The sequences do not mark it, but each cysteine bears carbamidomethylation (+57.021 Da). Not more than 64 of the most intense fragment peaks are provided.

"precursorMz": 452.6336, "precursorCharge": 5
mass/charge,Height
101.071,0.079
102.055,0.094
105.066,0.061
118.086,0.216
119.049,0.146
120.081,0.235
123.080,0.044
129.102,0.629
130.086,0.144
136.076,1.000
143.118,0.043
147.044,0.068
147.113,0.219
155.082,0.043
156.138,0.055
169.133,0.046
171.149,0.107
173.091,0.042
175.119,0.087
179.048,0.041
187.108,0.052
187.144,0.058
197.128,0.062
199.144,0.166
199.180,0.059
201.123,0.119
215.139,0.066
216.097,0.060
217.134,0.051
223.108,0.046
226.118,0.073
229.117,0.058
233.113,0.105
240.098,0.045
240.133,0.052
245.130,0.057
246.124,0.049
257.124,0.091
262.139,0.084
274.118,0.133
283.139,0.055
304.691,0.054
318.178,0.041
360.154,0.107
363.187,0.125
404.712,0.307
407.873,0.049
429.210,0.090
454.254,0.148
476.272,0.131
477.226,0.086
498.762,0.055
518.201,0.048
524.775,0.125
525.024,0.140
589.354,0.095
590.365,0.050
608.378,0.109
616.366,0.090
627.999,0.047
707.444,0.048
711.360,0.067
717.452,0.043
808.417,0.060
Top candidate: YSQKEDKYEEEIKILTDK
ID confidence: probable
PTMs: none
Formula: C100H159N23O36
Theoretical neutral mass: 2258.1318 Da
Precursor mass error: -0.1 ppm
Explained intensity: 39%
Bond coverage: 6 of 17
Observed mass: 2258.132 Da
Order not shown by the fragments: Y1-I12
Peaks accounted for:
* 101.07 = imm(Q)
* 102.06 = imm(E)
* 129.10 = y1-H2O
* 130.09 = y1-NH3
* 136.08 = imm(Y)
* 147.11 = y1
* 173.09 = y3-H2O²⁺
* 223.11 = a2
* 262.14 = y2
* 363.19 = y3
* 476.27 = y4
* 589.35 = y5
* 717.45 = y6

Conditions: Origin (species): Homo sapiens. Experimental condition: strain: primary erythroid progenitor (CFU-E) cells; material: whole cell lysate; clinical group: healthy donor; treatment: unstimulated, growth factor deprived; method: label-free LC-MS/MS, Q Exactive. Enzyme: trypsin. The experiment used HCD for fragmentation.